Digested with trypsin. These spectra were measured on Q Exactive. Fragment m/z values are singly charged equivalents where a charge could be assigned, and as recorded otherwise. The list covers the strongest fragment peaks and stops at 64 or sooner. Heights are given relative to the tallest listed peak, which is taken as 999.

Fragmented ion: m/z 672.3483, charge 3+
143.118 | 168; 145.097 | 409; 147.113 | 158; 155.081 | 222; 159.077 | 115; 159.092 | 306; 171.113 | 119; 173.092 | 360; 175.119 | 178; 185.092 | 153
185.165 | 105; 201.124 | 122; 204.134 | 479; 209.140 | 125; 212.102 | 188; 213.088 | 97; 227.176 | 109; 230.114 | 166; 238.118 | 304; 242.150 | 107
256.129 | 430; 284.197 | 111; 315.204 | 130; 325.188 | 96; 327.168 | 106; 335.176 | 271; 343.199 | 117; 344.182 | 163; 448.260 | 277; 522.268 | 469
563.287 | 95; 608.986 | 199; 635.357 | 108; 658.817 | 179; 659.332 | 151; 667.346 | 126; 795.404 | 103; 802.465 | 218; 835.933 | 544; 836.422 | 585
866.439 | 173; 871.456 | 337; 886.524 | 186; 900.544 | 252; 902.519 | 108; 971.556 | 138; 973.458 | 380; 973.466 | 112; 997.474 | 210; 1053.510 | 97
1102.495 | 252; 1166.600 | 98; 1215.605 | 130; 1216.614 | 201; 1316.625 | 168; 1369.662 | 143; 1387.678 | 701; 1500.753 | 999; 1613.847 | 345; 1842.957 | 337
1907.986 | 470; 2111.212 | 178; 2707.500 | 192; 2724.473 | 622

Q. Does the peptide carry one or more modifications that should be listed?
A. Yes. To report: carbamidomethylation on C13.

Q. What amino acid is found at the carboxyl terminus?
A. K, lysine.

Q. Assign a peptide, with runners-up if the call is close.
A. ATTAGILATLEHC(cam)LDLMGK - secure

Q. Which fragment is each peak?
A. int(GI-CO) = 143.118, a2 = 145.097, y1 = 147.113, b2-H2O = 155.081, int(GI) = 171.113, b2 = 173.092, y2 = 204.134, int(TAG-H2O) = 212.102, int(IL) = 227.176, int(TAG) = 230.114, int(AGI) = 242.150, b3-H2O = 256.129, int(GIL) = 284.197, b4-H2O = 327.168, y3 = 335.176, int(TAGI) = 343.199, int(TLE) = 344.182, y4 = 448.260, y5 = 563.287, y11++ = 658.817, y6-NH3 = 659.332, y15++ = 835.933, y16++ = 871.456, y8 = 973.458, y9 = 1102.495, y10 = 1215.605, y11 = 1316.625, y12-H2O = 1369.662, y12 = 1387.678, y13 = 1500.753, y14 = 1613.847, y17 = 1842.957

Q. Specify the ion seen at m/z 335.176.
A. Identity of m/z 335.176: y3 - the last 3 residues (MGK), charge 1+.

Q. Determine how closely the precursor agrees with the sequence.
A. Compared with the calculated m/z (672.3482), the error amounts to +0.2 ppm.